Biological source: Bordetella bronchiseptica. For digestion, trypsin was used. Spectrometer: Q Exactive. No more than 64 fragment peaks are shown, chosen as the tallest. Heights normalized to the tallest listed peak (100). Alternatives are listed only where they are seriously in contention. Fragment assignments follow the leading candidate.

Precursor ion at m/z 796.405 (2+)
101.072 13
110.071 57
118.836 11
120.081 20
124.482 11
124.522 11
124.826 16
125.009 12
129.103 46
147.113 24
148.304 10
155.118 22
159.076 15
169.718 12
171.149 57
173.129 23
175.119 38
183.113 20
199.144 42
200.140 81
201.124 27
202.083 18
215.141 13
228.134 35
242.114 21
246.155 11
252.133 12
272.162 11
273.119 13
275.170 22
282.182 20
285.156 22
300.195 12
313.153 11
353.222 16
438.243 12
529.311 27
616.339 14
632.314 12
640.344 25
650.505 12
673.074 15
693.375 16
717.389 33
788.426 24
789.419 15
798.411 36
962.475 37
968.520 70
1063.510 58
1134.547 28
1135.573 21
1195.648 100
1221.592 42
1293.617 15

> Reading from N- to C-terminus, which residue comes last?
That is arginine (R).

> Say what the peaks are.
mz,ion
171.15,a2
175.12,y1
199.14,b2
246.16,y2
272.16,int VTA
282.18,b3-H2O
300.20,b3
353.22,b4-H2O
529.31,y5
616.34,y6
717.39,y7
788.43,y8
962.48,y9
1063.51,b11
1134.55,y11
1221.59,y12

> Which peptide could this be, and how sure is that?
VVTASATC[Propionamide]ATSPSVAR, good, 90%

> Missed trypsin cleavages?
None present.

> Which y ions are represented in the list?
y1, y2, y5, y6, y7, y8, y9, y11 and y12.

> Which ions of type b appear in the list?
b2, b3 and b11.

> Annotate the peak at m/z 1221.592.
It is y12 at m/z 1221.592: the last 12 residues (SATCATSPSVAR), charge 1+.